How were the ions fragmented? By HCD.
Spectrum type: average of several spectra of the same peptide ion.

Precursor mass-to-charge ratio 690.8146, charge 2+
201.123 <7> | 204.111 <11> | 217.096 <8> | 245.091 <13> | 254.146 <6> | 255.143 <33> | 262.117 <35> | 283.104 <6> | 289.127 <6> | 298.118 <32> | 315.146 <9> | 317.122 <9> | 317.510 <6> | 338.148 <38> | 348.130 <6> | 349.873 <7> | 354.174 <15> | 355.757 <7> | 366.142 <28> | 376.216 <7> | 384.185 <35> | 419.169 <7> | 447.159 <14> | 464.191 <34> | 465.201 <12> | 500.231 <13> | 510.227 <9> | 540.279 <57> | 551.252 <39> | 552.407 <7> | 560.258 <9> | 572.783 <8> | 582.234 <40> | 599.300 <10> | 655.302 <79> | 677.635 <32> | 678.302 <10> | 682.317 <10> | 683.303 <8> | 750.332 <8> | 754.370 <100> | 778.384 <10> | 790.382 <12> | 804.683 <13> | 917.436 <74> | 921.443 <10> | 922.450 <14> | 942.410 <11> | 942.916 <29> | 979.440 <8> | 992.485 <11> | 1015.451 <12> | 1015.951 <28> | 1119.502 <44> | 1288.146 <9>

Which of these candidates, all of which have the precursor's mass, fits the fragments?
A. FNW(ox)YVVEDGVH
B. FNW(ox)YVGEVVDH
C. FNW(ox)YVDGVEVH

The peptide is FNW(ox)YVDGVEVH (C). Compare the matched b and y ions: 8 for A, 7 for B and 10 for C.

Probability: 99%
Identified fragments:
  245.09 b2-NH3
  255.14 y2
  262.12 b2
  289.13 internal NW(ox)-CO
  317.12 internal NW(ox)
  338.15 internal W(ox)Y-CO
  366.14 internal W(ox)Y
  384.19 y3
  447.16 b3-NH3
  464.19 b3
  465.20 b3 M+1
  540.28 y5
  551.25 y9-H2O^2
  560.26 y9^2
  655.30 y6
  754.37 y7
  917.44 y8
  979.44 b8-H2O
  1119.50 y9